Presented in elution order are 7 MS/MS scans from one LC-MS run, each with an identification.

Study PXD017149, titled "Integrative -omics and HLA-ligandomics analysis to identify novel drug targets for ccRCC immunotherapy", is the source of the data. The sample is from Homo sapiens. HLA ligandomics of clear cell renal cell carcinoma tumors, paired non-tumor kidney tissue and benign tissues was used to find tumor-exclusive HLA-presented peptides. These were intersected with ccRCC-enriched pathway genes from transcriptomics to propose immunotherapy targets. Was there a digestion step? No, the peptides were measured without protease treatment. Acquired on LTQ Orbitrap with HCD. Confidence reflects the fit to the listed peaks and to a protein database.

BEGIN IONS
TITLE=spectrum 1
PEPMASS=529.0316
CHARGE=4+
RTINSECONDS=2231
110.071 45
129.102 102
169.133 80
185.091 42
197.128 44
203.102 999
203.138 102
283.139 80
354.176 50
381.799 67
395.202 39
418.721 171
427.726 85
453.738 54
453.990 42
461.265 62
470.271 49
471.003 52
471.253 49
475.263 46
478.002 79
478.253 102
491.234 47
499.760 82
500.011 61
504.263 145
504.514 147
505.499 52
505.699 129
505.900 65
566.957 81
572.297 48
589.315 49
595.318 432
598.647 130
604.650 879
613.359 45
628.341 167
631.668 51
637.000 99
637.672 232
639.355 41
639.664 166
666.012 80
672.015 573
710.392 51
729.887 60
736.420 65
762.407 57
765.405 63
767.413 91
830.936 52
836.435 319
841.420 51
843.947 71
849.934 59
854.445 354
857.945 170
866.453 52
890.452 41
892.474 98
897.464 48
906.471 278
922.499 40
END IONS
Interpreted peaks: 203.102 -> y2; 762.407 -> y14(2+); 830.936 -> y15(2+); 866.453 -> y16(2+); 639.664 -> y18(3+); 672.015 -> y19(3+); 504.263 -> y19(4+); 197.128 -> b2; 395.202 -> b8(2+); 637.672 -> b18(3+); 185.091 -> y2-18; 857.945 -> y16-17(2+); 572.297 -> b6-18; 890.452 -> b17-18(2+); 169.133 -> a2; 283.139 -> internal PGQ; 354.176 -> internal PGQA; 491.234 -> internal PGQAH; 110.071 -> H immonium; 504.514 -> y19(4+) isotope
Candidates, best first: {"VPGQAHAQVTWHKRGGSLPS": "probable, 90%"}
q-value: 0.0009

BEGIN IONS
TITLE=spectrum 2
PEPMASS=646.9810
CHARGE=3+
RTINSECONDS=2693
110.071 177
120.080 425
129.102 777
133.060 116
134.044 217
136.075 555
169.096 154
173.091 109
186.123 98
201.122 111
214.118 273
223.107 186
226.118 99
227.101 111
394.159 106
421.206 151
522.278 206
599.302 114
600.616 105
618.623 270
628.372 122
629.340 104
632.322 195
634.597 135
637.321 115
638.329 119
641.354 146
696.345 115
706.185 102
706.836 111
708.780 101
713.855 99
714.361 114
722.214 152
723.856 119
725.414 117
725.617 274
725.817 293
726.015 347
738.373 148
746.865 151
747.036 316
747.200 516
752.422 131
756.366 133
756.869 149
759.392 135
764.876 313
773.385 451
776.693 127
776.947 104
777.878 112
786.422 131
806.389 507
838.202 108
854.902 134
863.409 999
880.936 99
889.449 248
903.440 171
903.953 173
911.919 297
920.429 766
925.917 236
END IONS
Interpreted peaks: 134.044 -> y1; 394.159 -> y3; 696.345 -> y12(2+); 777.878 -> y13(2+); 806.389 -> y14(2+); 863.409 -> y15(2+); 920.429 -> y16(2+); 214.118 -> b2; 773.385 -> b14(2+); 903.440 -> b16(2+); 854.902 -> y15-17(2+); 911.919 -> y16-17(2+); 764.876 -> b14-17(2+); 186.123 -> a2; 136.075 -> Y immonium
Candidates, best first: {"VNNGYVRDETVRAAPYD": "probable, 90%"}
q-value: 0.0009

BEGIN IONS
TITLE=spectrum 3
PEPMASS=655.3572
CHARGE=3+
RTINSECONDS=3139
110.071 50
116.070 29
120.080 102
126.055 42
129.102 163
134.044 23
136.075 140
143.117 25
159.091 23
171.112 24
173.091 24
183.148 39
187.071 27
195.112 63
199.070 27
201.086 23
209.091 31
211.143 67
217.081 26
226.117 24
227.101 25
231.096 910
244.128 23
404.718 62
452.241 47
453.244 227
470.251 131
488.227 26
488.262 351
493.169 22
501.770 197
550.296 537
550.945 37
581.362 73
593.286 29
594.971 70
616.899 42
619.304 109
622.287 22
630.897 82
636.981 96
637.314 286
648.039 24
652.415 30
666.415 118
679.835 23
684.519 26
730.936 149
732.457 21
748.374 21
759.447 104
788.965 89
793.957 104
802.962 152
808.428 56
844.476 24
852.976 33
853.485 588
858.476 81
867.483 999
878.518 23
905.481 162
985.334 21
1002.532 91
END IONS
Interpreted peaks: 134.044 -> y1; 231.096 -> y2; 581.362 -> b10(2+); 630.897 -> b11(2+); 666.415 -> b12(2+); 730.936 -> b13(2+); 759.447 -> b14(2+); 802.962 -> b15(2+); 867.483 -> b16(2+); 793.957 -> b15-18(2+); 858.476 -> b16-18(2+); 453.244 -> internal QPVQ
Candidates, best first: {"LRVLRAQPVQVAEGSEPD": "probable, 90%"}
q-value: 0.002

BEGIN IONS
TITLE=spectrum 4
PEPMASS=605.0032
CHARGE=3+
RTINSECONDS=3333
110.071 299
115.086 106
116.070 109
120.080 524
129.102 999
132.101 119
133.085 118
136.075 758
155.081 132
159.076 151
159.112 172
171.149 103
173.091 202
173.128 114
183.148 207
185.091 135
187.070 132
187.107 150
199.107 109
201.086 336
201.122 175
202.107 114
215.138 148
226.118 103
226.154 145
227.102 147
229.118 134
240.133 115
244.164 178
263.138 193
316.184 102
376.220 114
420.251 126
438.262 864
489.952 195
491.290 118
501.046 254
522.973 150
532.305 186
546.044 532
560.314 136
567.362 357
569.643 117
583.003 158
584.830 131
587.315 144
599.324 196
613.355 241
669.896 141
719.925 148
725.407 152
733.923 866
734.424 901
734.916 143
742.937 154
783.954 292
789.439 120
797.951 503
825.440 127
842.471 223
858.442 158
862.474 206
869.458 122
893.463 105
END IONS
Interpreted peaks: 858.442 -> y7; 842.471 -> b7; 613.355 -> b10(2+); 669.896 -> b11(2+); 733.923 -> b12(2+); 797.951 -> b13(2+); 862.474 -> b14(2+); 201.086 -> y2-18; 226.118 -> b2-18; 227.102 -> b2-17; 825.440 -> b7-17; 725.407 -> b12-17(2+); 789.439 -> b13-17(2+); 599.324 -> precursor-17(3+); 734.424 -> b12(2+) isotope
Candidates, best first: {"KDRIISEINRLQQEA": "confident, 99%"}
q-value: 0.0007

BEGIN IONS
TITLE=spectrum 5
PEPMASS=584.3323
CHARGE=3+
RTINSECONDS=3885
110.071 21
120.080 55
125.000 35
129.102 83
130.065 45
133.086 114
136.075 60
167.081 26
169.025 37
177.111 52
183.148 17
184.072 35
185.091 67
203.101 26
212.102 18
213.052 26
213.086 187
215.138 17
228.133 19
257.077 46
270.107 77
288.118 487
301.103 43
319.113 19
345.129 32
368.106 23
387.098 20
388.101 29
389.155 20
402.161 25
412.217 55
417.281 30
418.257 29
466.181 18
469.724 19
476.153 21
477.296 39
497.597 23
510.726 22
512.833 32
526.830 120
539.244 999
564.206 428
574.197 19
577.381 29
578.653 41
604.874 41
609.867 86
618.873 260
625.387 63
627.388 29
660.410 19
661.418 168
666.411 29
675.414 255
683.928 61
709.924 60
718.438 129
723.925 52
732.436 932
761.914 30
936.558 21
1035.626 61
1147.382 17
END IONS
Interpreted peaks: 288.118 -> y3; 402.161 -> y4; 477.296 -> b8(2+); 526.830 -> b9(2+); 618.873 -> b11(2+); 675.414 -> b12(2+); 732.436 -> b13(2+); 270.107 -> y3-18; 936.558 -> b8-17; 1035.626 -> b9-17; 609.867 -> b11-18(2+); 666.411 -> b12-18(2+); 723.925 -> b13-17(2+); 578.653 -> precursor-17(3+); 167.081 -> internal PS-18; 185.091 -> internal PS; 212.102 -> internal NP; 213.086 -> internal PD; 228.133 -> internal LN; 412.217 -> internal PSLN
Candidates, best first: {"VDRTRIVIVPSLNPDG": "probable, 90%"}
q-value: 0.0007

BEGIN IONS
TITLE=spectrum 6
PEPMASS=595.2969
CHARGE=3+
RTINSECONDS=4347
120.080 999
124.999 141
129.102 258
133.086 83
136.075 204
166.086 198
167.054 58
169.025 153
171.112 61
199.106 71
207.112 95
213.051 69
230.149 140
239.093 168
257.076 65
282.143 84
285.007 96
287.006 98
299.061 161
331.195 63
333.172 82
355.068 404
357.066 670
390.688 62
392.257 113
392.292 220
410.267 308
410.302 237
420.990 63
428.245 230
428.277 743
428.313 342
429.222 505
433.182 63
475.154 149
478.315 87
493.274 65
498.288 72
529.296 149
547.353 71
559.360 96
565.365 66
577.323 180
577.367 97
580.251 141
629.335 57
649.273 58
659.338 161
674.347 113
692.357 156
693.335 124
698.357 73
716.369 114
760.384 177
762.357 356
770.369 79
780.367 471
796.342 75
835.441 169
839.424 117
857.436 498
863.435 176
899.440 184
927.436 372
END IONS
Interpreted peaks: 166.086 -> y1; 659.338 -> y5; 760.384 -> y6; 857.436 -> y7; 429.222 -> y7(2+); 433.182 -> b3; 580.251 -> b4; 693.335 -> b5; 780.367 -> b6; 390.688 -> b6(2+); 927.436 -> b7; 839.424 -> y7-18; 629.335 -> b5-64; 716.369 -> b6-64; 762.357 -> b6-18; 863.435 -> b7-64; 899.440 -> a7; 331.195 -> internal TTK; 529.296 -> internal PTTKT; 692.357 -> internal PTTKTY; 120.080 -> F immonium; 136.075 -> Y immonium
Candidates, best first: {"ERM[Oxidation]FLSFPTTKTYF": "confident, 99%"}
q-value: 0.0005

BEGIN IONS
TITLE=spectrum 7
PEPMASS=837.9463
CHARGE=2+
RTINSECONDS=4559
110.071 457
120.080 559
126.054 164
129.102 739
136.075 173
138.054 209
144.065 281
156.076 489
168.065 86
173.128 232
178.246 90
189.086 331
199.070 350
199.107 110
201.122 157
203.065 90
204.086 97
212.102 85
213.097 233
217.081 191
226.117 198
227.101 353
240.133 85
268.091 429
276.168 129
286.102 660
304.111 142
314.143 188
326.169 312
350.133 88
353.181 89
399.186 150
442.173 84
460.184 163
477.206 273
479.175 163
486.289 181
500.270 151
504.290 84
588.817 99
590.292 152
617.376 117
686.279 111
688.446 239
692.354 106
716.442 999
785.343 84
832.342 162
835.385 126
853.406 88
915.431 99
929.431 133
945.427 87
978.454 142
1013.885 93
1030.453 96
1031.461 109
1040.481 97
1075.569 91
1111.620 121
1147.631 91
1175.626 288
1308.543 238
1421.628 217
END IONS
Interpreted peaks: 500.270 -> y5; 504.290 -> b4; 617.376 -> b5; 716.442 -> b6; 1175.626 -> b10; 1111.620 -> b10-64; 692.354 -> b12-18(2+); 688.446 -> a6; 1147.631 -> a10; 120.080 -> F immonium
Candidates, best first: {"FSIRLVPNM[Oxidation]TPEVVG": "probable, 90%"}
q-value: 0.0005